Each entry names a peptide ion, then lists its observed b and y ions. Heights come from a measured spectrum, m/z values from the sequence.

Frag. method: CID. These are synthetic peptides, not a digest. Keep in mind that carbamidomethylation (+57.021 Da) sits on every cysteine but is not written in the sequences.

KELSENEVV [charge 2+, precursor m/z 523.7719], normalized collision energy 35
217.155	5	y2
371.229	8	b3
415.698	14	b7++
458.261	3	b4
460.240	4	y4
465.232	100	b8++
587.304	5	b5
589.283	1	y5
676.315	4	y6
701.346	2	b6
789.399	2	y7
830.389	32	b7
929.457	50	b8

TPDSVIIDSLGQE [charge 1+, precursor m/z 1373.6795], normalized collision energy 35
500.235	7	b5
533.257	3	y5
613.319	19	b6
648.284	2	y6
726.403	31	b7
761.368	24	y7
841.430	55	b8
874.452	25	y8
928.462	21	b9
973.520	2	y9
1041.546	56	b10
1060.552	6	y10
1098.568	26	b11
1175.579	3	y11
1226.626	100	b12
1272.632	4	y12

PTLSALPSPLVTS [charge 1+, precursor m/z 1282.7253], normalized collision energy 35
470.261	2	b5
516.303	15	y5
583.345	15	b6
680.398	4	b7
700.388	100	y7
767.430	14	b8
813.472	23	y8
864.483	2	b9
884.509	3	y9
971.541	4	y10
977.567	15	b10
1076.635	51	b11
1084.625	4	y11
1177.683	39	b12

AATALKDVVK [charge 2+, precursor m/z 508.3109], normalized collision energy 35
147.113	5	y1
244.129	16	b3
246.181	5	y2
315.166	4	b4
336.190	1	b7++
345.250	25	y3
351.231	2	y6++
385.724	4	b8++
386.750	16	y7++
428.250	31	b5
435.258	5	b9++
437.274	100	y8++
460.277	20	y4
472.792	46	y9++
556.345	8	b6
588.372	30	y5
671.372	33	b7
701.456	30	y6
770.441	13	b8
772.493	27	y7
869.509	31	b9
873.540	19	y8

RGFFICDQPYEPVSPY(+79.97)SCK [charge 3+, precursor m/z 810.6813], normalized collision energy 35
307.143	1	y2
361.198	2	b3
367.633	16	y5++
391.194	4	b6++
394.175	3	y3
411.149	13	y6++
448.708	6	b7++
460.683	2	y7++
508.267	4	b4
509.209	84	y8++
512.737	4	b8++
561.263	10	b9++
573.730	17	y9++
621.351	22	b5
637.205	7	y4
642.795	27	b10++
655.262	5	y10++
703.789	61	y11++
707.316	98	b11++
734.258	46	y5
755.843	29	b12++
767.818	17	y12++
781.381	19	b6
805.377	1	b13++
821.290	95	y6
825.331	4	y13++
848.893	29	b14++
896.408	16	b7
897.419	5	b15++
905.347	12	y14++
920.358	6	y7
961.889	6	y15++
1017.411	100	y8
1018.934	5	b16++
1024.467	61	b8
1035.423	4	y16++
1062.450	6	b17++
1108.957	1	y17++
1121.520	4	b9
1137.468	5	y18++
1142.466	15	b18++
1146.454	8	y9
1284.583	21	b10
1309.517	3	y10
1406.570	7	y11
1413.626	52	b11
1609.747	6	b13

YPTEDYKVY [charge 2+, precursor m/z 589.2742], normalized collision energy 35
182.081	17	y1
261.123	29	b2
281.150	25	y2
344.171	2	y5++
362.171	7	b3
408.692	20	y6++
409.245	8	y3
449.203	8	b7++
459.216	15	y7++
491.214	10	b4
498.737	100	b8++
507.743	100	y8++
572.308	42	y4
606.241	46	b5
687.335	29	y5
769.304	16	b6
816.377	19	y6
897.399	73	b7
917.425	49	y7
996.467	30	b8
1014.478	13	y8

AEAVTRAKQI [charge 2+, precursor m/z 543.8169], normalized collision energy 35
201.087	13	b2
260.160	12	y2
272.124	11	b3
371.193	6	b4
388.255	5	y3
408.259	4	y7++
414.240	5	b8++
443.777	41	y8++
459.293	5	y4
472.240	3	b5
478.270	100	b9++
508.298	7	y9++
615.394	5	y5
628.341	12	b6
699.378	13	b7
716.441	34	y6
815.510	10	y7
827.473	81	b8
886.547	21	y8